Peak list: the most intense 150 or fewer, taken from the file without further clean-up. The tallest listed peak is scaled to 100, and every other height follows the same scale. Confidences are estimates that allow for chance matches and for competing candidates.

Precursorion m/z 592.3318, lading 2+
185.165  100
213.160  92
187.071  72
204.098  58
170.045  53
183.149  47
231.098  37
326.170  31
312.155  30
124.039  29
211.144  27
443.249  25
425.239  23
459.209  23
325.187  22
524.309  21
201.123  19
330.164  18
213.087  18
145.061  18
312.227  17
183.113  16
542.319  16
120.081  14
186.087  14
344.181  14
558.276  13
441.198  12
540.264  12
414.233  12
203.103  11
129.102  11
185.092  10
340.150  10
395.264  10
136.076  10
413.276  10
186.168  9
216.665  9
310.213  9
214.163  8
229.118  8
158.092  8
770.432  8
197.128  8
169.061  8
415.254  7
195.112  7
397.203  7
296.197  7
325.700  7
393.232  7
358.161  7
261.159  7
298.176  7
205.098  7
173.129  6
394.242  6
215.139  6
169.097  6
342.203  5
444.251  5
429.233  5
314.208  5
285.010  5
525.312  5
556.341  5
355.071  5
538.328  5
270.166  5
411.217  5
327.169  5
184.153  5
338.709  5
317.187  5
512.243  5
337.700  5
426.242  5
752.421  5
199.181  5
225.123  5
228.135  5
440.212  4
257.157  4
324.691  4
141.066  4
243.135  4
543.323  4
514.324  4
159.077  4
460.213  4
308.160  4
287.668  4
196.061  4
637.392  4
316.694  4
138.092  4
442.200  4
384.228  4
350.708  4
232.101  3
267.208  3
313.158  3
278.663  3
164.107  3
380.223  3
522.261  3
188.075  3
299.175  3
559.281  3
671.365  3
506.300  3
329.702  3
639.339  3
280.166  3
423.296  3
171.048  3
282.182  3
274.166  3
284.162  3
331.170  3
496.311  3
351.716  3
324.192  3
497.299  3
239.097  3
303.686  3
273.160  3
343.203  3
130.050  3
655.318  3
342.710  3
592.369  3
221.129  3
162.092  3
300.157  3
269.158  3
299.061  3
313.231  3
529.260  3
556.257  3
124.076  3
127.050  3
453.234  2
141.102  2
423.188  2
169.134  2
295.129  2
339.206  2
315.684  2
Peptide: VIVTEIDPINA
P(correct): 75%
Also possible: VLVTEIDPINA, 25%
The I/L forms fit the peaks equally well.
Observed mass: 1182.649 Da
What each peak is for the first candidate:
mz,ion
204.098,y2
414.233,y4
529.260,y5
213.160,b2
312.227,b3
413.276,b4
542.319,b5
770.432,b7
186.087,y2-18
187.071,y2-17
300.157,y3-17
395.264,b4-18
524.309,b5-18
637.392,b6-18
752.421,b7-18
185.165,a2
514.324,a5
296.197,int IVT-18
312.155,int VTE-18
314.208,int IVT
325.187,int PIN
326.170,int IDP
330.164,int VTE
340.150,int EID-18
344.181,int TEI
358.161,int EID
440.212,int DPIN
443.249,int IVTE
459.209,int TEID
186.168,a2 isotope
188.075,y2-17 isotope
214.163,b2 isotope
313.158,int VTE-18 isotope
313.231,b3 isotope
331.170,int VTE isotope
444.251,int IVTE isotope
460.213,int TEID isotope
525.312,b5-18 isotope
543.323,b5 isotope

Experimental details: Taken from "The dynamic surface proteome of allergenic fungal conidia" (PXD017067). Recorded for this sample: organism: Alternaria alternata; material: resting conidia. Digest: trypsin. Measurements were performed with Q Exactive as the instrument.